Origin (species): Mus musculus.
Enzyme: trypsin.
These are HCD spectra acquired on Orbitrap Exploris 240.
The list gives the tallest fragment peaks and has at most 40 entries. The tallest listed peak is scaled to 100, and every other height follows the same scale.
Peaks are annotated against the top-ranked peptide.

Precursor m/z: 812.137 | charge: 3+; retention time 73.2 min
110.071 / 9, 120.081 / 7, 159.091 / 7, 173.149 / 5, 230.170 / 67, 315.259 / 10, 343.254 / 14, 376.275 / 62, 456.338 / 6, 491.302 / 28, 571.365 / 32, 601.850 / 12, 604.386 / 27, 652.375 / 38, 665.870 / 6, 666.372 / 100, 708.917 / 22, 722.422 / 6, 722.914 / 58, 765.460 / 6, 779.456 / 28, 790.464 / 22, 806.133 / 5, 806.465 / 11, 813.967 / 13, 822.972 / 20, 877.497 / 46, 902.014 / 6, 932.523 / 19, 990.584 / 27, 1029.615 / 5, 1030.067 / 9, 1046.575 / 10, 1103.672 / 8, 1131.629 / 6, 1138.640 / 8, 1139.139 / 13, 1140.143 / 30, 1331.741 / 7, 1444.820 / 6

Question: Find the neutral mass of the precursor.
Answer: Neutral mass = 3 × (m/z − 1.00728) = 2433.389 Da.

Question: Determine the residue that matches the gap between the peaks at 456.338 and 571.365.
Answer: Gap of 115.027 observed, consistent with residue mass 115.027 for aspartate (D).

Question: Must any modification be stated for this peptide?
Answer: Yes. Modification list: a TMT 6/10/11-plex tag on the N-terminus, a TMT 6/10/11-plex tag on K4, carbamidomethylation on C5 and a TMT 6/10/11-plex tag on K14.

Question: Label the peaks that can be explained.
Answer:
376.28,y1 +K(+229.16)
491.30,y2 +D
604.39,y3 +L
790.46,y4 +W
877.50,y5 +S
990.58,y6 +I
1103.67,y7 +I
932.52,y11^2
1046.58,y13^2 +LD
343.25,b1 +(+229.16)-I
456.34,b2 +L
571.37,b3 +D
601.85,b6^2 +K(+229.16)C(+57.02)N
1331.74,b7 +E
666.37,b7^2
1444.82,b8 +I
722.91,b8^2
779.46,b9^2 +I
822.97,b10^2 +S
1030.07,b13^2 +WLD
813.97,b10-18^2
315.26,a1
806.13,precursor-18^3
806.47,precursor-17^3
159.09,Imm-W
230.17,whole tag

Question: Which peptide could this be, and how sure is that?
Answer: (+229.16)-ILDK(+229.16)C(+57.02)NEIISWLDK(+229.16)
Reliability: 0.99
Other contenders: none found

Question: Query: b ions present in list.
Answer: b1, b2, b3, b6, b7, b8, b9, b10 and b13.